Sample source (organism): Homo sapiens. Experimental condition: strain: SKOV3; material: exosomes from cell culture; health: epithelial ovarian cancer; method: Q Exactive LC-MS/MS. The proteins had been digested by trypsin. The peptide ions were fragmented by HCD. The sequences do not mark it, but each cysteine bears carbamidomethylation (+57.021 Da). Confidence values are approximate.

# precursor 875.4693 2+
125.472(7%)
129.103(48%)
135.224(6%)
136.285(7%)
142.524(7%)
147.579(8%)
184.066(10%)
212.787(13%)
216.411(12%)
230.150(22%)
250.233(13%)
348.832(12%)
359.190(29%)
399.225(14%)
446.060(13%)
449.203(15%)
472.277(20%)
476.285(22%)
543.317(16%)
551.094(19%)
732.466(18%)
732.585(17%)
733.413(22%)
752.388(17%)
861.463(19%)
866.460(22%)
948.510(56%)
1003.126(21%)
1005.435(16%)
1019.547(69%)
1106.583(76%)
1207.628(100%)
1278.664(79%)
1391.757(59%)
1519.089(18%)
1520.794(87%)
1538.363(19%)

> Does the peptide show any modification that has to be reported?
None to report.

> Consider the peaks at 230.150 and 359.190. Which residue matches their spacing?
Observed difference: 129.040. Matching residue: glutamate (E). Residue mass: 129.043.

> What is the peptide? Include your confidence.
TKELATSASQSAVSTLR
Probability: 99%
Next best: -

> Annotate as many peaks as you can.
  230.15 b(2)
  359.19 b(3)
  472.28 b(4)
  476.29 y(4)
  543.32 b(5)
  733.41 y(7)
  752.39 y(15)-NH3++
  866.46 p-H2O++
  948.51 y(9)
  1019.55 y(10)
  1106.58 y(11)
  1207.63 y(12)
  1278.66 y(13)
  1391.76 y(14)
  1520.79 y(15)

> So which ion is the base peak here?
At m/z 1207.628: y(12), corresponding to the last 12 residues (TSASQSAVSTLR), charge 1+.

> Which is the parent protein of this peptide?
Laminin subunit alpha-1 (LAMA1, P25391), residues 2011 to 2027.

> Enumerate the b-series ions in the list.
b2, b3, b4 and b5.

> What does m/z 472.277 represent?
It is b(4) at m/z 472.277: the first 4 residues (TKEL), charge 1+.